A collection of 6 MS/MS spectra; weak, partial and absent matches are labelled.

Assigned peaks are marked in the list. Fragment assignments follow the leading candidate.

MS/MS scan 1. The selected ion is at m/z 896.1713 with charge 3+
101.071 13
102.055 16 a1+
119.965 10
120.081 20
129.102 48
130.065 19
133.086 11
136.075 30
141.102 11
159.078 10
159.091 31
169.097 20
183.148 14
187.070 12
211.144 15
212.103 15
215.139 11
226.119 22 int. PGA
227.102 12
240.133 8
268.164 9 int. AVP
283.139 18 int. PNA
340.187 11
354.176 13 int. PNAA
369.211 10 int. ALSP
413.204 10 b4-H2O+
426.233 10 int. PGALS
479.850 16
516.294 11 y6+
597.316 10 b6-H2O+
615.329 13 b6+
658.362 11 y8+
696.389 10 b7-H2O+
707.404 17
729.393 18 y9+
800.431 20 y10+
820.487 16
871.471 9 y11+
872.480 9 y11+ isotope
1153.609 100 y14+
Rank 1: ETSLLAVPGALSPLAIPNAAAAAAAAAAGR
Reliability: tentative

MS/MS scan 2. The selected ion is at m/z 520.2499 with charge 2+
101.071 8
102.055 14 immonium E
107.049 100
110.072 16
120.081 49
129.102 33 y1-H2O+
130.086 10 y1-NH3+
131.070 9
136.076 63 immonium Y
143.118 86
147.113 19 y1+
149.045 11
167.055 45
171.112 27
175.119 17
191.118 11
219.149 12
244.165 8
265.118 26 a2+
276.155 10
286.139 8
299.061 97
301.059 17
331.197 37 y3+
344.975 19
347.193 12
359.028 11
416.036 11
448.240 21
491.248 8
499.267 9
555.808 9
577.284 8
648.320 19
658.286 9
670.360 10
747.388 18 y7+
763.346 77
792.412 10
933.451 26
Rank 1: YESLTDPSK
Reliability: fairly confident
Backbone bonds with an ion: 3 of 8 | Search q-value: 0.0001 | Residues the ladder does not order: Y1-E2, S3-D6, P7-S8

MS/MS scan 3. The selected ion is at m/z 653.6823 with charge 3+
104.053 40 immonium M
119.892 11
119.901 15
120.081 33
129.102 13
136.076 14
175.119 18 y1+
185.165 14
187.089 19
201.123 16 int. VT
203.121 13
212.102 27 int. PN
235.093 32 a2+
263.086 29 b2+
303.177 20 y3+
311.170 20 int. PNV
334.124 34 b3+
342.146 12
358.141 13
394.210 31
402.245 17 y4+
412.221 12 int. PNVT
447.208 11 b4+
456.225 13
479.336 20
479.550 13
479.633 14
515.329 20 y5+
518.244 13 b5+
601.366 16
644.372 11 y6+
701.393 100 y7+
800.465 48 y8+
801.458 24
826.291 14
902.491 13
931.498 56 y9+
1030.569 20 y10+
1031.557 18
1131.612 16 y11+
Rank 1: MMAIAPNVTVMVGELVGAR
Reliability: confident
Backbone bonds with an ion: 14 of 18 | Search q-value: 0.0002 | Residues the ladder does not order: P6-V8, G17-A18

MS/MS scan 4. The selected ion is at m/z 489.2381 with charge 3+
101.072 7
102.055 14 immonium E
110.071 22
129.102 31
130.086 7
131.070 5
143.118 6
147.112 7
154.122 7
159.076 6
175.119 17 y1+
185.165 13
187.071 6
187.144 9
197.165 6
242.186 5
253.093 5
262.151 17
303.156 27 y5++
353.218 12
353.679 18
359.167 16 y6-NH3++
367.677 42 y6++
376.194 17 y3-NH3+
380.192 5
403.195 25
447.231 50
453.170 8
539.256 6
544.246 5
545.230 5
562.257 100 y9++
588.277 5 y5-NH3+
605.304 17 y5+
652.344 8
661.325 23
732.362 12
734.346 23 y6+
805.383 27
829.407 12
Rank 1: VSRLM[+15.9949]EEDPAFR
Reliability: leaning

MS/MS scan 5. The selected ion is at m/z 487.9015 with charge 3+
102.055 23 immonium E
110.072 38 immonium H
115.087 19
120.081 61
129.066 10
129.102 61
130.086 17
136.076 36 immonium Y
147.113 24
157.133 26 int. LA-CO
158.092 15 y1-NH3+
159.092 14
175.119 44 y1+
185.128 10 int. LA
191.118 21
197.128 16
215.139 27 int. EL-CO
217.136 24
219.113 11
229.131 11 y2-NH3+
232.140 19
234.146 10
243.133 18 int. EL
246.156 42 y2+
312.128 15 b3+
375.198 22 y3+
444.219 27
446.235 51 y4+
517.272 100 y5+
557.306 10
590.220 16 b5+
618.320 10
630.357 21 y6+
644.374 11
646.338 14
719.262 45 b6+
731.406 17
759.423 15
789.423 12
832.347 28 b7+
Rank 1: SSHYDELLAAEAR
Reliability: fairly confident
Backbone bonds with an ion: 9 of 12 | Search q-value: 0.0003 | Residues the ladder does not order: S1-H3, Y4-D5

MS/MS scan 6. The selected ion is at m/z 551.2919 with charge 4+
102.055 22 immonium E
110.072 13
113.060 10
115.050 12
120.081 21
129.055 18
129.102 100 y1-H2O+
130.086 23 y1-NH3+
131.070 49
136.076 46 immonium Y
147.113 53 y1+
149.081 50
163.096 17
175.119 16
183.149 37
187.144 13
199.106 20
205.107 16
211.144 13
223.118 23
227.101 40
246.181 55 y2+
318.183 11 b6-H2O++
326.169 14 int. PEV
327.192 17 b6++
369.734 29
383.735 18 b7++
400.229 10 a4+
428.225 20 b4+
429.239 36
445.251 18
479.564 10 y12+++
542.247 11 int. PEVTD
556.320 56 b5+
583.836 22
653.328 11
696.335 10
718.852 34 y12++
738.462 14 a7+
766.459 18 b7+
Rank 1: RSPSKPLPEVTDEYKNDVK
Reliability: fairly confident
Backbone bonds with an ion: 6 of 18 | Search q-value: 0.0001 | Residues the ladder does not order: R1-S4, P8-D17

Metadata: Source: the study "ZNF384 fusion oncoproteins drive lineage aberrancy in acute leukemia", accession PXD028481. Organism of origin: Homo sapiens. The proteins had been digested by trypsin. Instrument: Q Exactive; fragmentation: HCD.